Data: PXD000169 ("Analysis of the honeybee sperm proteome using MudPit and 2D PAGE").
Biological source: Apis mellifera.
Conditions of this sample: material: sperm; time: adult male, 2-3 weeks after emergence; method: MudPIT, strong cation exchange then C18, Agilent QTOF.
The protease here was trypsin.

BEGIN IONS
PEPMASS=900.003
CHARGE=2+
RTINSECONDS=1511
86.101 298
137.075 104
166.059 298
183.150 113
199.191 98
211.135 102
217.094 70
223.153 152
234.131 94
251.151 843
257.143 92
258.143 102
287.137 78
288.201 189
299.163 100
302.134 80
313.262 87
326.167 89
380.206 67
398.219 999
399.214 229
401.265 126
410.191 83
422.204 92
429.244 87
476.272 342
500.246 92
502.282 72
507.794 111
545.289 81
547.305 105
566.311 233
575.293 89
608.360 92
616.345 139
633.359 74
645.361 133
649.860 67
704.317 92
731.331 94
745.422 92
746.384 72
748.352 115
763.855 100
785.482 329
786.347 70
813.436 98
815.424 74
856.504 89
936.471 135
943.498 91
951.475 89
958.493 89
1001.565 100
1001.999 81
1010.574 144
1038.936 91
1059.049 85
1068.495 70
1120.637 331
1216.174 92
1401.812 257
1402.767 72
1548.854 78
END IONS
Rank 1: IHFPLATYAPIVSIEK
Match confidence: probable
PTMs: none; Formula: C87H135N19O22; Explained intensity: 44%; Bonds covered: 7 of 15; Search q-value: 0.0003; Species: Apis mellifera; Residues whose order the peaks leave open: I1-H2, P4-L5, T7-Y8, P10-V12, S13-K16
Ion assignments: 223.153 [a2], 251.151 [b2], 258.143 [y2-H2O], 380.206 [b3-H2O], 398.219 [b3], 429.244 [int. FPLA], 476.272 [y4], 547.305 [b10-H2O++], 608.360 [b5], 785.482 [y7], 856.504 [y8], 943.498 [b8], 1001.565 [y9-H2O], 1120.637 [y10], 1401.812 [y13], 1548.854 [y14]